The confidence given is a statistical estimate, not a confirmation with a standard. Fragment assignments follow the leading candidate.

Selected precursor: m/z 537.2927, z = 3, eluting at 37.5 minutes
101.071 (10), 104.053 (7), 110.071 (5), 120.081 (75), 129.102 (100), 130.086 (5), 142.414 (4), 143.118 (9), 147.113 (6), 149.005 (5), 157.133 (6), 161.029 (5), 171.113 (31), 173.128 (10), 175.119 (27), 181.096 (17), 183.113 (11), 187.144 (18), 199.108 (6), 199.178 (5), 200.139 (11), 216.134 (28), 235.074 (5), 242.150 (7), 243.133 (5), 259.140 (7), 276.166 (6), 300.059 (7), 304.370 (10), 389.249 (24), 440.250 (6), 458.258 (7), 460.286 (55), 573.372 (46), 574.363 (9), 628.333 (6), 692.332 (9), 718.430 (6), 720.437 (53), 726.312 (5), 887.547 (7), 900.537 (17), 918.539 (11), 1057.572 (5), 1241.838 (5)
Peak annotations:
m/z 175.119: y1
m/z 276.166: y2
m/z 389.249: y3
m/z 460.286: y4
m/z 573.372: y5
m/z 720.437: y6
m/z 918.539: y8
m/z 216.134: b2
m/z 458.258: b4
m/z 692.332: b6
m/z 259.140: y2-NH3
m/z 900.537: y8-H2O
m/z 199.108: b2-NH3
m/z 440.250: b4-H2O
m/z 628.333: b6-CH4SO
m/z 235.074: int(SM(+15.99))
m/z 243.133: int(LE)
m/z 104.053: immonium M
m/z 120.081: immonium F
Match: SKLESM(+15.99)PTFLALTR - 99%
Mods: oxidation on M6
Elemental formula: C71H120N18O22S
Mass error: +1.1 ppm
Matched intensity: 56%
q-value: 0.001

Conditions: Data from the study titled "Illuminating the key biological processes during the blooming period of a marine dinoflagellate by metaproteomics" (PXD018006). The analysed material came from Prorocentrum donghaiense. Recorded for this sample: material: cells (field phytoplankton); setting: coastal sea, dinoflagellate bloom area; extract: tryptic peptides, high-pH reversed-phase fraction. The protease here was trypsin. Spectra from Q Exactive HF, fragmentation method HCD.